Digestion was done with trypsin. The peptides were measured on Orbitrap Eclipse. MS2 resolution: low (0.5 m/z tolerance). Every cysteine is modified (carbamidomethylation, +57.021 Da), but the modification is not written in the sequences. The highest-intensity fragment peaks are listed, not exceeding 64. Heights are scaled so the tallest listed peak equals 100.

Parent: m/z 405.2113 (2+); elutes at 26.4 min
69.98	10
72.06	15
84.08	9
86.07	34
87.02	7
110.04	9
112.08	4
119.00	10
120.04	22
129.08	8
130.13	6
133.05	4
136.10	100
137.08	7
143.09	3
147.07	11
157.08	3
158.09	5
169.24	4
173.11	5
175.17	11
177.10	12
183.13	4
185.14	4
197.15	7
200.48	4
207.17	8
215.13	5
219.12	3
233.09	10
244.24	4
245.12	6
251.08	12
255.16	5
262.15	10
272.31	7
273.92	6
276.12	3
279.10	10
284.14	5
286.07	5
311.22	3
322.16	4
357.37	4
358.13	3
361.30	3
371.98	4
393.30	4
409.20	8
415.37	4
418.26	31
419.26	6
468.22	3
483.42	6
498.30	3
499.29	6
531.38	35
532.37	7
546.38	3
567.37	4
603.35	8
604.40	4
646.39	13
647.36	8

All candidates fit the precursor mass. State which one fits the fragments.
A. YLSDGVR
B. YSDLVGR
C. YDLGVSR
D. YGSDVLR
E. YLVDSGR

Best fit: C

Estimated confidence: secure
Annotated peaks:
531.38 y5
86.07 immonium L/I
418.26 y4
72.06 immonium V
646.39 y6
251.08 a2
175.17 y1
262.15 y2
279.10 b2
532.37 y5 iso1
245.12 y2-NH3
419.26 y4 iso1
158.09 y1-NH3
244.24 y2-H2O
157.08 y1-H2O
361.30 y3